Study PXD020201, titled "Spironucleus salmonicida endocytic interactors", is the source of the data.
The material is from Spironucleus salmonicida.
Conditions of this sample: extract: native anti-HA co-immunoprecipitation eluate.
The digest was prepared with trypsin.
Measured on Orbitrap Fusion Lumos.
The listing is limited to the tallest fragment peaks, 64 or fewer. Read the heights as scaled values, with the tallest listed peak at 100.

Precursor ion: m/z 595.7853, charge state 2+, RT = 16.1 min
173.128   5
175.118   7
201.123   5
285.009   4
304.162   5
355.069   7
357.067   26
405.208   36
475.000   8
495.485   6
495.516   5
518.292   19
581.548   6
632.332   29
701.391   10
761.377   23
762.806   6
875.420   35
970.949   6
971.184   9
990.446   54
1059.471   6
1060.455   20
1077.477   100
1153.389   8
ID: ISDNENITER - 0.99
Mods: none; Formula: C47H79N15O21; Precursor error: -1.2 ppm; Bond coverage: 9 of 9; Protein: DNA helicase (SS50377_15072, V6LKF8); Residues the ladder does not order: none
Fragment ions: 173.128 a2, 175.118 y1, 201.123 b2, 304.162 y2, 405.208 y3, 518.292 y4, 632.332 y5, 761.377 y6, 875.420 y7, 990.446 y8, 1059.471 y9-H2O, 1060.455 y9-NH3, 1077.477 y9